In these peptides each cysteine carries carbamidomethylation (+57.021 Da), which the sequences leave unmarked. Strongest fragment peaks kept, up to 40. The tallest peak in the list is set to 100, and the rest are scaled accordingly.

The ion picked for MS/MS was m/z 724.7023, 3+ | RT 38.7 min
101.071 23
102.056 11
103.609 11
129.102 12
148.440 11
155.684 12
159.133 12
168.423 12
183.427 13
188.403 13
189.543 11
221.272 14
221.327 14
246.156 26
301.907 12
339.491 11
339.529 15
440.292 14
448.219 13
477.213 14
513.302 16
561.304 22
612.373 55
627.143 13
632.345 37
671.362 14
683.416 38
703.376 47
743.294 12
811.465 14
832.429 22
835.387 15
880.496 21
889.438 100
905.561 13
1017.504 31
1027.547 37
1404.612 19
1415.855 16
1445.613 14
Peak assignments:
246.156,y2
448.219,y4
561.304,y5
632.345,y6
703.376,y7
832.429,y8
889.438,y9
1017.504,y10
513.302,b5
612.373,b6
683.416,b7
811.465,b8
1027.547,b10
880.496,b9-H2O
101.071,imm(Q)
102.056,imm(E)
First choice: KLEAAVAQSEQQGEAALSDAR - 0.99
Modified residues: none
Formula: C89H150N28O35
Precursor mass error: +1.5 ppm
Intensity explained: 62%
Bond coverage: 13 of 20
Observed mass: 2171.085 Da

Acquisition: Sample from Homo sapiens. Ion dissociation was performed by HCD.